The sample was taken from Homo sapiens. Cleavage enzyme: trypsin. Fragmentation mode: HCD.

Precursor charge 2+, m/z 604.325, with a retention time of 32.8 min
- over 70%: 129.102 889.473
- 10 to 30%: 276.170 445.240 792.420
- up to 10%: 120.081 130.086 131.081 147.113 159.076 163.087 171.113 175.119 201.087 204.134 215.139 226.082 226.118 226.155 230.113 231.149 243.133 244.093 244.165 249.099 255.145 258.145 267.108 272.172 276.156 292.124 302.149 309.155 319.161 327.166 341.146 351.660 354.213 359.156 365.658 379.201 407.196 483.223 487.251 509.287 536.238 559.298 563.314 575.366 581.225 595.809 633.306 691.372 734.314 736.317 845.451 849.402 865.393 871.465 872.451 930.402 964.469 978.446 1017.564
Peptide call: [Carbamyl]-FKPTQSSLTR [very strong]
Organism: Homo sapiens | Residues the ladder does not order: S6-L8
Peak identities: y8 889.473, y2 276.170, y8(2+) 445.240, y7 792.420, y6 691.372, y1 175.119, y5 563.314, F immonium 120.081, y9(2+) 509.287, y8-18 871.465, b2-17 302.149, a1 163.087, int(TQ) 230.113, y8-17 872.451, int(PTQ-18) 309.155, int(KP) 226.155, int(LT) 215.139, prec-17(2+) 595.809, y9 1017.564, int(PTQ) 327.166